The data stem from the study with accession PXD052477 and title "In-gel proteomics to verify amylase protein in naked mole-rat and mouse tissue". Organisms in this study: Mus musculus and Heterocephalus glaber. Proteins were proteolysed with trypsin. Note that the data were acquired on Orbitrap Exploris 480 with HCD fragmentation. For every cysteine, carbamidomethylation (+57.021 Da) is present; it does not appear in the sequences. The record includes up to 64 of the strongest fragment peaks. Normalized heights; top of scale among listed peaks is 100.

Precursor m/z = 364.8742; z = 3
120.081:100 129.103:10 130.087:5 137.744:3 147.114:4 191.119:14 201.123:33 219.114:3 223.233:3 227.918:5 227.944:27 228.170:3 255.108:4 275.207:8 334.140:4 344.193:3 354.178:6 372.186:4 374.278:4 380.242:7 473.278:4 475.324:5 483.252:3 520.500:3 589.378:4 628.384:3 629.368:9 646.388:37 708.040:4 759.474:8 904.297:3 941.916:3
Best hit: FADIGNTVKK (confident, 99%)
PTMs: none; Monoisotopic mass: 1091.5975 Da; Precursor error: +3.0 ppm; Bonds covered: 9 of 9; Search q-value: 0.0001
Peak identities:
120.081,F immonium
129.103,y(1)-H2O
130.087,y(1)-NH3
147.114,y(1)
191.119,a(2)
201.123,internal TV
219.114,b(2)
228.170,internal VK
275.207,y(2)
334.140,b(3)
372.186,internal GNTV
374.278,y(3)
380.242,y(7)^2
473.278,y(9)^2
475.324,y(4)
589.378,y(5)
628.384,y(6)-H2O
629.368,y(6)-NH3
646.388,y(6)
759.474,y(7)